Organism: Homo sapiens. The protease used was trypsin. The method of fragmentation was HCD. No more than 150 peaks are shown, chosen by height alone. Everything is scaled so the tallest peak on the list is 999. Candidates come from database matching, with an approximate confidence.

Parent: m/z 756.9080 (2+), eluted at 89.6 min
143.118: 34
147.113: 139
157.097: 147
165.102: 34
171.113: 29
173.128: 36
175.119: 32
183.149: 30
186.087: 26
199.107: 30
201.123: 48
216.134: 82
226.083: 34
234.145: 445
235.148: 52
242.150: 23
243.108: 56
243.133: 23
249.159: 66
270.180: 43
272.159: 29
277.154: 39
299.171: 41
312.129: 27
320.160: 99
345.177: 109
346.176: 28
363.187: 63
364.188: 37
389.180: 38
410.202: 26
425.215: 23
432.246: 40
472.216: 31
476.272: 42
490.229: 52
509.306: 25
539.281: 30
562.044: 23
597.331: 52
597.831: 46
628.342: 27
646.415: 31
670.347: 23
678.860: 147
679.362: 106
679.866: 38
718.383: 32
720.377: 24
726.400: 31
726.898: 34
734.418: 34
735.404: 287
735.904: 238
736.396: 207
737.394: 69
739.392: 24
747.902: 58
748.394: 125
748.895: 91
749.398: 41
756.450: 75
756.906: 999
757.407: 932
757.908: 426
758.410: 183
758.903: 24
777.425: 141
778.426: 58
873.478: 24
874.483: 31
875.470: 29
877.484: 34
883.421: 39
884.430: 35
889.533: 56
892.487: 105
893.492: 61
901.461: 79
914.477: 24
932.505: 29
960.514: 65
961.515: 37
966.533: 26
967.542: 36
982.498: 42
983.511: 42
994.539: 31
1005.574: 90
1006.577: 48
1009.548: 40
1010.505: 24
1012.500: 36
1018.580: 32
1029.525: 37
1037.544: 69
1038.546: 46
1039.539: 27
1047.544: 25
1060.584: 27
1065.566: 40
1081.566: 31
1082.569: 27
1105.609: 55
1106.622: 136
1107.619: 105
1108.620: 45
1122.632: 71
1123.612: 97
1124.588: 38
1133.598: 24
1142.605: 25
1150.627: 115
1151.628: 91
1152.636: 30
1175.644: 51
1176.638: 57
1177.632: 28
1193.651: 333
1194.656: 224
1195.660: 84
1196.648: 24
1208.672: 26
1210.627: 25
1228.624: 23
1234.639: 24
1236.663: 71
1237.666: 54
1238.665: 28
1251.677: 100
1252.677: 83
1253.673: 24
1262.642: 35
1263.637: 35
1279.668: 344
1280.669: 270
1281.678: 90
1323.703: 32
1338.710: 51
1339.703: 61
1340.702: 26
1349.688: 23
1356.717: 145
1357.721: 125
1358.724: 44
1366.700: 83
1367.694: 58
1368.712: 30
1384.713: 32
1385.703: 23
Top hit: (carb)-LYSTIRPYLESK
ID confidence: confident, 99%
Also possible: none found
Molecular formula: C69H109N17O21
Calculated mass: 1511.7984 Da
Explained intensity: 71%
Stretches of unproven order: none
Annotation:
y1 147.113
y2 234.145
y3 363.187
y4 476.272
y7 892.487
y8 1005.574
y9 1106.622
y10 1193.651
y10++ 597.331
y11 1356.717
y11++ 678.860
b1 157.097
b2 320.160
b6 777.425
b7 874.483
b8 1037.544
b9 1150.627
b10 1279.668
b11 1366.700
y2-H2O 216.134
y3-H2O 345.177
y6-H2O 718.383
y7-NH3 875.470
y10-H2O 1175.644
y11-H2O 1338.710
y11-NH3++ 670.347
b3-H2O 389.180
b4-H2O 490.229
b9-NH3 1133.598
b10-NH3 1262.642
a8 1009.548
a9 1122.632
a10 1251.677
precursor-H2O++ 747.902
precursor-NH3++ 748.394
precursor++ 756.906
int. LE 243.133
int. YL-CO 249.159
int. YL 277.154
y2 isotope 235.148
y10++ isotope 597.831
y11++ isotope 679.362
y11++ 2nd isotope 679.866
precursor-NH3++ isotope 748.895
precursor-NH3++ 2nd isotope 749.398
precursor++ isotope 757.407
precursor++ 2nd isotope 757.908
precursor++ 3rd isotope 758.410
b6 isotope 778.426
y7 isotope 893.492
y8 isotope 1006.577
b8 isotope 1038.546
y9 isotope 1107.619
y9 2nd isotope 1108.620
b9 isotope 1151.628
b9 2nd isotope 1152.636
y10-H2O isotope 1176.638
y10-H2O 2nd isotope 1177.632
y10 isotope 1194.656
y10 2nd isotope 1195.660
a10 isotope 1252.677
a10 2nd isotope 1253.673
b10-NH3 isotope 1263.637
b10 isotope 1280.669
b10 2nd isotope 1281.678
y11-H2O isotope 1339.703
y11-H2O 2nd isotope 1340.702
y11 isotope 1357.721
y11 2nd isotope 1358.724
b11 isotope 1367.694